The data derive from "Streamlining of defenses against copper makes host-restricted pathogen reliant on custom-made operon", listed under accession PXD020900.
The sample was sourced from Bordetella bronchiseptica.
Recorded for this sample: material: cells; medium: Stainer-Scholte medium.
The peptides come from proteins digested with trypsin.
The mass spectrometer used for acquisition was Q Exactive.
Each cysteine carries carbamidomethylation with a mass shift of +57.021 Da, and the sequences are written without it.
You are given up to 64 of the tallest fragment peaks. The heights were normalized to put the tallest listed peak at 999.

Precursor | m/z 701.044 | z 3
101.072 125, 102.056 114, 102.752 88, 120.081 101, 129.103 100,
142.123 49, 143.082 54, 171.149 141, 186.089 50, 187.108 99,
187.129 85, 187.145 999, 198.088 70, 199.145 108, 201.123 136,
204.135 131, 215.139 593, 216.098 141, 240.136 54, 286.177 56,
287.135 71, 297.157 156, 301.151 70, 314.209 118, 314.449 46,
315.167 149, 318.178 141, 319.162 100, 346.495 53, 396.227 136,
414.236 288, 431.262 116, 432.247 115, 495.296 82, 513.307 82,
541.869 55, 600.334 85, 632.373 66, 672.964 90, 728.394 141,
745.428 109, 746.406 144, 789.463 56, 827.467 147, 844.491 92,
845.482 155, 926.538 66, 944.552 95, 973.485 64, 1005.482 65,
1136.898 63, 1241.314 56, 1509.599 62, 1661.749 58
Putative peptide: TIVTNAGDEASVVVNTVLNGK
Reliability: strong
Formula: C89H153N25O33; Monoisotopic mass: 2100.1063 Da; Intensity explained: 68%; Cleavages seen: 8 of 20; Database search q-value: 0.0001; From protein: Chaperonin GroEL (groEL, Q7WNS4); Organism: Bordetella bronchiseptica; Neutral mass: 2100.110 Da; Residues whose order the peaks leave open: T1-I2, T4-A6, G7-V13, N15-V17, G20-K21
Fragment ions:
204.135	y2
318.178	y3
431.262	y4
745.428	y7
844.491	y8
215.139	b2
314.209	b3
600.334	b6
129.103	y1-18
187.108	y2-17
301.151	y3-17
414.236	y4-17
513.307	y5-17
728.394	y7-17
827.467	y8-17
926.538	y9-17
187.145	a2
171.149	int(VV-28)
186.089	int(NA)
198.088	int(TN-18)
199.145	int(VV)
201.123	int(VT)
216.098	int(TN)
286.177	int(SVV)
287.135	int(TNA)
297.157	int(VTN-18)
315.167	int(VTN)
102.056	immonium E